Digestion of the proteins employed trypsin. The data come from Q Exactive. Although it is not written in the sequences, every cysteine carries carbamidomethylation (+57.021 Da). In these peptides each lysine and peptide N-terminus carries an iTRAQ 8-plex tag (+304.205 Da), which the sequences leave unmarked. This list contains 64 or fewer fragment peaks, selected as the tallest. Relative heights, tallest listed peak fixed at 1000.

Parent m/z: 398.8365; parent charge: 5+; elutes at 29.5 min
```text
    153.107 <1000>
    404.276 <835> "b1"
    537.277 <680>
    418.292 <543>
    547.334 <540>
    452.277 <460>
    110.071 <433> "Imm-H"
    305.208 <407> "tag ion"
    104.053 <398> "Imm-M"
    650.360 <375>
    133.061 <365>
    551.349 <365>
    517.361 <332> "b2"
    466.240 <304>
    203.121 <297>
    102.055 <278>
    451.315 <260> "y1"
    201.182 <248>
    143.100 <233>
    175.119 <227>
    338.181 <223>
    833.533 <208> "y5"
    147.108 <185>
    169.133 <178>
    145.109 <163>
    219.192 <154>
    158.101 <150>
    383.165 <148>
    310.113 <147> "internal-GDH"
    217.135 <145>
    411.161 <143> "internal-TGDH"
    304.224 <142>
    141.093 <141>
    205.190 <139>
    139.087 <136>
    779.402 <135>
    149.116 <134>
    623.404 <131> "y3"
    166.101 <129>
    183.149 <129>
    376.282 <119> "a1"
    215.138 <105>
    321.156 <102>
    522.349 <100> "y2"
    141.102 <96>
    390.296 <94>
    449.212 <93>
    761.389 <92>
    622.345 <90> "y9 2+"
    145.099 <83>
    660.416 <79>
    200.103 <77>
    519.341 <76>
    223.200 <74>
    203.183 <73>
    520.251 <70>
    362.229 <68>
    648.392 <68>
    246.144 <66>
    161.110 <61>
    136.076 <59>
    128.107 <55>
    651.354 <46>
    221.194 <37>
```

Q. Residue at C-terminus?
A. Lysine, i.e. K.

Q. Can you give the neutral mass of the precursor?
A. 1989.146 Da, which is the difference m/z − 1.00728 multiplied by 5.

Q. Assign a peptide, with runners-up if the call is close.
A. VIMVTGDHPITAK
Probability correct: 99%
Runners-up: -